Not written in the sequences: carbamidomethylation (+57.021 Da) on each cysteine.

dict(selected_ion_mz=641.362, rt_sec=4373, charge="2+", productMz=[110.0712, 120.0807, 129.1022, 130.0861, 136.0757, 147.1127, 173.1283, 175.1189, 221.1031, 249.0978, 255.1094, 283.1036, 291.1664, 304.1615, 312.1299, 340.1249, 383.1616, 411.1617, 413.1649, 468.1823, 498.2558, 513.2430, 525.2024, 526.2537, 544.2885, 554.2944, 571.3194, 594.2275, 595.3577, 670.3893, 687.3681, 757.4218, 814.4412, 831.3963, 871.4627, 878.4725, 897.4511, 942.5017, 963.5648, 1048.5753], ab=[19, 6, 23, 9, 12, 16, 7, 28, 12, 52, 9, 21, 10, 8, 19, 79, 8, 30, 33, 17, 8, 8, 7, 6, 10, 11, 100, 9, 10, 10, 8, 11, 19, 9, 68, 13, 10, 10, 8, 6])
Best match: LRVPEPEGLGSK - 0.90
PTMs: none; Elemental formula: C56H96N16O18; Monoisotopic mass: 1280.7089 Da; Cleavages seen: 5 of 11; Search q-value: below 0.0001; Protein: Isoform PLEC-1A of Plectin (Plec, Q9QXS1-3); Location: 6-17; Organism: Mus musculus; Residues whose order the peaks leave open: L1-E5, P6-G8
Assigned peaks:
129.10,y1-H2O
147.11,y1
878.47,b8
595.36,b5
291.17,y3
130.09,y1-NH3
498.26,y10-NH3^2
687.37,y7
1048.58,b10

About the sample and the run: The origin of the sample is Mus musculus. The digesting enzyme was trypsin. Instrument: Orbitrap Exploris 480 (fragmentation by HCD).